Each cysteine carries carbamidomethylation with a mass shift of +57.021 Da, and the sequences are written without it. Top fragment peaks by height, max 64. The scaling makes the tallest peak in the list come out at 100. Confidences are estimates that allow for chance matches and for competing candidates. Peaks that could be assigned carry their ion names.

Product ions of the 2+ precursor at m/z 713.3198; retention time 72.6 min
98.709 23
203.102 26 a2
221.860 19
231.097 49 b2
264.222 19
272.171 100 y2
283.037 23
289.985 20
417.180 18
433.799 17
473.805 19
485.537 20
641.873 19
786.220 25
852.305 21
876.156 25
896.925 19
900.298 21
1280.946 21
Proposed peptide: TELSQSDMFDPR
Match probability: 60%
Precursor neutral mass: 1424.625 Da

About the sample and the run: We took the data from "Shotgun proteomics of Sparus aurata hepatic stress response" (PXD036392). Derived from Sparus aurata. Experimental condition: material: liver; trial: overcrowding; time: 54 days. Protein cleavage by trypsin. Measurements were performed with Q Exactive as the instrument.